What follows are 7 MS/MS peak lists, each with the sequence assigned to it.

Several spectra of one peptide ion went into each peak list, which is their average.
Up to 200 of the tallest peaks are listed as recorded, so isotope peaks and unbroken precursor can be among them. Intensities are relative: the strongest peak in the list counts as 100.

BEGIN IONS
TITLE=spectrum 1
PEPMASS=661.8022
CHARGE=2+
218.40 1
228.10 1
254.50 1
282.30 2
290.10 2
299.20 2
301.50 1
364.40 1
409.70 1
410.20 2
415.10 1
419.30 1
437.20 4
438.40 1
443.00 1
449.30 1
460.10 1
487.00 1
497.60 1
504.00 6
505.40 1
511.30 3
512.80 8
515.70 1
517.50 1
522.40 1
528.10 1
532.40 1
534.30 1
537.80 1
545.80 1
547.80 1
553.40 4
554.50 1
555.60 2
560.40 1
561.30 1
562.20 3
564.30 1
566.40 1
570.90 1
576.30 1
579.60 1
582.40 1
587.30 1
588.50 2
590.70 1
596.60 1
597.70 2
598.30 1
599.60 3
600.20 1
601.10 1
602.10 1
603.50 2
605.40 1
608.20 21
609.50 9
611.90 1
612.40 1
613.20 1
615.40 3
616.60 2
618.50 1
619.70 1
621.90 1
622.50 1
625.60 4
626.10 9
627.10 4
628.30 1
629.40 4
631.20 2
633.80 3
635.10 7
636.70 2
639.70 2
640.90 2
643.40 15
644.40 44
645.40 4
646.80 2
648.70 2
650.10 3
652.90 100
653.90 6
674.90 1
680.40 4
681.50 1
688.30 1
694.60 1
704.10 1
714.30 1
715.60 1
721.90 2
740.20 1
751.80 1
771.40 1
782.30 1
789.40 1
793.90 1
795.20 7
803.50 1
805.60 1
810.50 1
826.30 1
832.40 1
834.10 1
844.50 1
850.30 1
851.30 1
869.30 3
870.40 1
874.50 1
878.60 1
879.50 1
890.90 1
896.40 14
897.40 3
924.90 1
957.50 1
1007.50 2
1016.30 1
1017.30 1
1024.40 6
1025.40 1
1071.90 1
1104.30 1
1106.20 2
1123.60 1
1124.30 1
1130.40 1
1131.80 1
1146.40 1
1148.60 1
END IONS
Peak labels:
y(3)	437.20
y(5)	680.40
y(6)	795.20
y(7)	896.40
y(8)	1024.40
y(8)^2	512.80
y(9)^2	562.20
y(10)^2	597.70
b(3)	299.20
b(6)	643.40
y(8)-17	1007.50
b(3)-17	282.30
b(5)-17	511.30
b(6)-17	626.10
b(8)-17	869.30
a(6)	615.40
precursor-18^2	652.90
y(3) iso1	438.40
b(6)-17 iso1	627.10
y(5) iso1	681.50
b(8)-17 iso1	870.40
y(7) iso1	897.40
y(8) iso1	1025.40
Likeliest peptide: QAVQTDNEFDR - high

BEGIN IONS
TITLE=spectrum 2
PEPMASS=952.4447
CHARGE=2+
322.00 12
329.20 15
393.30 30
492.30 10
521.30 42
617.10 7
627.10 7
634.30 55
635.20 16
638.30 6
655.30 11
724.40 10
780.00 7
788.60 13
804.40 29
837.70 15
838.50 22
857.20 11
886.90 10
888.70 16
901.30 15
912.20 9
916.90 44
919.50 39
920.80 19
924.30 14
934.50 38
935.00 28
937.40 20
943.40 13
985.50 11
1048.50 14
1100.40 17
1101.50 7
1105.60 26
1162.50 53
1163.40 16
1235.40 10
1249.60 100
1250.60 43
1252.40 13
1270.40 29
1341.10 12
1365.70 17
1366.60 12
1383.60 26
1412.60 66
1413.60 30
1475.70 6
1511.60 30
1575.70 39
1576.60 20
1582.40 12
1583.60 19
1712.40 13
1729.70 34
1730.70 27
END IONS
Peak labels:
y(2)	322.00
y(3)	393.30
y(4)	521.30
y(5)	634.30
y(7)	804.40
y(8)	919.50
y(9)	1048.50
y(10)	1105.60
y(11)	1162.50
y(12)	1249.60
y(13)	1412.60
y(14)	1575.70
y(14)^2	788.60
b(3)	329.20
b(4)	492.30
b(5)	655.30
b(10)	1100.40
b(12)	1270.40
b(13)	1383.60
b(14)	1511.60
b(16)	1729.70
b(5)-17	638.30
b(12)-18	1252.40
a(5)	627.10
precursor-18^2	943.40
y(5) iso1	635.20
b(10) iso1	1101.50
y(11) iso1	1163.40
y(12) iso1	1250.60
y(13) iso1	1413.60
y(14) iso1	1576.60
b(16) iso1	1730.70
Likeliest peptide: NDVYYSGGEDGLLQAFR - high

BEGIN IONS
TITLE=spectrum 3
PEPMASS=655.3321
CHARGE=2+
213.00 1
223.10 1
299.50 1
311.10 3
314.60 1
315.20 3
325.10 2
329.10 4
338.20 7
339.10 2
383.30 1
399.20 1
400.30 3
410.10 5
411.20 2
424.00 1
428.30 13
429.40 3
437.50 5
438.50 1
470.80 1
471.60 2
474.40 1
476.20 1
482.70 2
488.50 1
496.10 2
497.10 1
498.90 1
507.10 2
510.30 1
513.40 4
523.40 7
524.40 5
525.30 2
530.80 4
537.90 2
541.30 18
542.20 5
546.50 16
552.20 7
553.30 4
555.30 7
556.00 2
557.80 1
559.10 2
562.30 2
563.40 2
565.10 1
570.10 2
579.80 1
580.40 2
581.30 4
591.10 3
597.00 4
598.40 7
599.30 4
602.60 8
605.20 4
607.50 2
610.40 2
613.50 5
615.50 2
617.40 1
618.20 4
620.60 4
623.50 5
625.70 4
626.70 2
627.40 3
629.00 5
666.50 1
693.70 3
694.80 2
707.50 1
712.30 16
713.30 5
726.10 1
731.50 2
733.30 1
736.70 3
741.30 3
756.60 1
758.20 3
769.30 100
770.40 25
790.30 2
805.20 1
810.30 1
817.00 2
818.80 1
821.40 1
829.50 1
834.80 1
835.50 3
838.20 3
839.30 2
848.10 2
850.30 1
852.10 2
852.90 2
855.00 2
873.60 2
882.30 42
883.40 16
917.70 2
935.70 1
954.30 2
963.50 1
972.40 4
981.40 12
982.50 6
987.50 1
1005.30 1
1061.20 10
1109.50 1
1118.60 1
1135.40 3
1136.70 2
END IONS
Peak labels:
y(2)	338.20
y(4)	552.20
y(5)	712.30
y(6)	769.30
y(7)	882.30
y(8)	981.40
b(3)	329.10
b(4)	428.30
b(5)	541.30
b(6)	598.40
b(9)	972.40
b(10)	1135.40
y(9)-18^2	546.50
b(3)-18	311.10
b(4)-18	410.10
b(5)-18	523.40
b(6)-18	580.40
b(6)-17	581.30
b(7)-17	741.30
a(4)	400.30
b(4) iso1	429.40
b(5) iso1	542.20
b(6) iso1	599.30
y(5) iso1	713.30
y(6) iso1	770.40
y(7) iso1	883.40
y(8) iso1	982.50
Likeliest peptide: ISQVLGC(+57.02)DVYR - high

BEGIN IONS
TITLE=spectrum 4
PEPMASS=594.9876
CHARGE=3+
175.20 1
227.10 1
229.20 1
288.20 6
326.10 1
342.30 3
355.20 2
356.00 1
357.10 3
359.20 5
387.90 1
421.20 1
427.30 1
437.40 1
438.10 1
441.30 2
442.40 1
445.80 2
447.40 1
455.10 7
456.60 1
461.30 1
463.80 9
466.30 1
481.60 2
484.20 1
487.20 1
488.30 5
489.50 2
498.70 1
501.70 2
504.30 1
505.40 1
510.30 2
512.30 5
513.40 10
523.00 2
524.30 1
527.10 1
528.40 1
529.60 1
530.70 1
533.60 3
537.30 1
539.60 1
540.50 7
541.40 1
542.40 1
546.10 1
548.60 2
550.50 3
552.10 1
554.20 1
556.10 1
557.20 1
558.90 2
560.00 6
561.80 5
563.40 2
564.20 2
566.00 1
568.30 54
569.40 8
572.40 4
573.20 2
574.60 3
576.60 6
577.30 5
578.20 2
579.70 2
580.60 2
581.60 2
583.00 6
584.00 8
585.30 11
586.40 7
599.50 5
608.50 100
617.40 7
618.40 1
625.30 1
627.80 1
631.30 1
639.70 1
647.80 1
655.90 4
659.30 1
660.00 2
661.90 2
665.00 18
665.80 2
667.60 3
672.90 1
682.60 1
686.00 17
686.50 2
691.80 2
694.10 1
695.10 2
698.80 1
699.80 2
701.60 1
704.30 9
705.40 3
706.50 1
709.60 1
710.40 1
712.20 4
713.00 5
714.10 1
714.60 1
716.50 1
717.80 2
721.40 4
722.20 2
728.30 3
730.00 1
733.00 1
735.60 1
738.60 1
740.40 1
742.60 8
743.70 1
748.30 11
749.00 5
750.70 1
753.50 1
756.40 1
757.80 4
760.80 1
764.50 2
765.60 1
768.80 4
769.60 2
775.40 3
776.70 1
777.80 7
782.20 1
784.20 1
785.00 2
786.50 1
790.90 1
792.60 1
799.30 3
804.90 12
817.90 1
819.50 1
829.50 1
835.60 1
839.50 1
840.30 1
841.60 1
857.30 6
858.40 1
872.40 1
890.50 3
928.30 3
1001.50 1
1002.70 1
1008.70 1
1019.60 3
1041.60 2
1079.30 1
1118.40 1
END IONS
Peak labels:
y(2)	288.20
y(3)	359.20
y(4)	488.30
y(5)	617.40
y(6)	704.30
y(7)	775.40
y(8)	890.50
y(9)	1019.60
y(10)^2	560.00
y(11)^2	608.50
y(12)^2	665.00
y(13)^2	721.40
y(14)^2	777.80
b(4)	455.10
b(5)	568.30
b(7)	764.50
b(14)^2	748.30
b(15)^2	804.90
b(5) iso1	569.40
y(5) iso1	618.40
y(6) iso1	705.40
b(7) iso1	765.60
Likeliest peptide: LDILLPVEDASEEAIR - high

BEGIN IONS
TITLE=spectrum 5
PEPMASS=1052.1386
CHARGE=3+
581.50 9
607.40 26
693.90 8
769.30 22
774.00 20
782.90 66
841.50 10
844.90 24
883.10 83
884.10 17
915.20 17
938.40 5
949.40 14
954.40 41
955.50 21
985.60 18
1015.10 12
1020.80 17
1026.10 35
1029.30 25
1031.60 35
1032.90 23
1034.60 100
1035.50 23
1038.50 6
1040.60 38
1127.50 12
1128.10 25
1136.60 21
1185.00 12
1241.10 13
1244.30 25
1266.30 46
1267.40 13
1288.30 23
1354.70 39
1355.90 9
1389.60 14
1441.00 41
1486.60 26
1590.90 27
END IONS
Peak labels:
y(7)	769.30
y(9)	954.40
y(13)	1354.70
y(15)^2	782.90
y(25)^2	1266.30
b(9)	915.20
b(16)	1590.90
b(20)^2	1015.10
b(23)^2	1136.60
b(25)^2	1244.30
y(10)-17	1038.50
y(15)-18^2	774.00
b(6)-17	607.40
b(23)-18^2	1127.50
y(8) or y(17)^2	883.10
b(14) or b(28)^2	1389.60
y(9) iso1	955.50
Likeliest peptide: QQPGNVSGM(+15.99)SGTQTSNPINNATANTSGM(+15.99)TEK - fairly high

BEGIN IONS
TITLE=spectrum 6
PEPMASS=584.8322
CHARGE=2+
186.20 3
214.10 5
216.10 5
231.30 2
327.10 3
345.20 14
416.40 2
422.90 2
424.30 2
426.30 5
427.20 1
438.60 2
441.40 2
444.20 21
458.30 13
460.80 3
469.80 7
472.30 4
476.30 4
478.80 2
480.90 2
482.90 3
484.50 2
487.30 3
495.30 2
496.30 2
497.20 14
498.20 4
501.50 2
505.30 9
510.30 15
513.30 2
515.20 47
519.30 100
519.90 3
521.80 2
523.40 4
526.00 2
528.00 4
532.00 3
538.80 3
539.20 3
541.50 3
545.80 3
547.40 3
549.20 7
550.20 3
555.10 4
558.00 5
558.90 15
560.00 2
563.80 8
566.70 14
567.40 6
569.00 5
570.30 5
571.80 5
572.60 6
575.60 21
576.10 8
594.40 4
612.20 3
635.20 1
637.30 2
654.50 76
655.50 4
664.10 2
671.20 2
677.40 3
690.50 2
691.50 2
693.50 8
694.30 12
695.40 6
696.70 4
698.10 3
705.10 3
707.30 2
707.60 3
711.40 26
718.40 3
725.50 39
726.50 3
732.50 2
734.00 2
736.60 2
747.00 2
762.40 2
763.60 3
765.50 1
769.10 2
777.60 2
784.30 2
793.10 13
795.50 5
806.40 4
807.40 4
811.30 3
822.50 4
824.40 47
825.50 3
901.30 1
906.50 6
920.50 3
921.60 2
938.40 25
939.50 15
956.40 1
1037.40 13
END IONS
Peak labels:
y(2)	231.30
y(4)	458.30
y(6)	654.50
y(7)	725.50
b(2)	216.10
b(4)	444.20
b(5)	515.20
b(6)	612.20
b(7)	711.40
b(9)	938.40
b(5)-18	497.20
b(7)-17	694.30
b(8)-18	806.40
b(9)-18	920.50
y(3) or b(3)	345.20
b(8) or y(8)	824.40
precursor-18^2	575.60
y(6) iso1	655.50
b(7)-17 iso1	695.40
y(7) iso1	726.50
b(9)-18 iso1	921.60
b(9) iso1	939.50
Likeliest peptide: NTEVAPVINVL - high

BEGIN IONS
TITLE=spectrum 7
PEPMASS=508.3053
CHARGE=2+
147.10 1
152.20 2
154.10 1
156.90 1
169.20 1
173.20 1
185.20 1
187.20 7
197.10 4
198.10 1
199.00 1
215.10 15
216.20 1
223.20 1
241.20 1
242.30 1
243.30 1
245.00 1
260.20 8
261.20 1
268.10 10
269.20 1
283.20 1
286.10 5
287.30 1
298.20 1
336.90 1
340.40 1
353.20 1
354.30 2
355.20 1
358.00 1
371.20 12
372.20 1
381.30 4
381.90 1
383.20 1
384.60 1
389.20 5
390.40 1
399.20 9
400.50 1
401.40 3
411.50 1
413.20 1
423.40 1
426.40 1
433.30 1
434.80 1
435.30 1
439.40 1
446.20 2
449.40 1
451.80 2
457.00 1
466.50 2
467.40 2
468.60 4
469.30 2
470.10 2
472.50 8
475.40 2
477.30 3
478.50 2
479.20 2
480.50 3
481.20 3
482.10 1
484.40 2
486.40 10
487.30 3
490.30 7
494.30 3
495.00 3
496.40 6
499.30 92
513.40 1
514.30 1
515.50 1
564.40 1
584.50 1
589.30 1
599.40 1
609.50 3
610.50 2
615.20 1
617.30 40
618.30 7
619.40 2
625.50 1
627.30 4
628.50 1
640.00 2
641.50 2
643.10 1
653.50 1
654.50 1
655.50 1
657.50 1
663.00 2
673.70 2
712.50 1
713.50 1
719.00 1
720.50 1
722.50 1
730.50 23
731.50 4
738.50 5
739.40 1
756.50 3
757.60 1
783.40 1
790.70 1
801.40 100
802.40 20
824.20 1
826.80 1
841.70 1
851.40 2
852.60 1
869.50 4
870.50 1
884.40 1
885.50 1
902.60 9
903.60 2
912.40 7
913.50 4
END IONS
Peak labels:
y(2)	260.20
y(3)	389.20
y(5)	617.30
y(6)	730.50
y(7)	801.40
y(7)^2	401.40
y(8)	902.60
b(2)	215.10
b(3)	286.10
b(4)	399.20
b(6)	627.30
b(7)	756.50
b(8)	869.50
b(2)-18	197.10
b(3)-18	268.10
b(4)-18	381.30
b(5)-18	494.30
b(7)-18	738.50
b(8)-18	851.40
a(2)	187.20
a(5)	484.40
y(3)-18 or a(4)	371.20
precursor-18^2	499.30
y(3) iso1	390.40
y(5) iso1	618.30
y(6) iso1	731.50
b(7)-18 iso1	739.40
b(7) iso1	757.60
y(7) iso1	802.40
b(8)-18 iso1	852.60
b(8) iso1	870.50
y(8) iso1	903.60
Likeliest peptide: LTALLDELK - high

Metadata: Source species: Schizosaccharomyces pombe. Method used for fragmentation: CID. Fragments were measured at unit resolution, so match them within 0.5 m/z.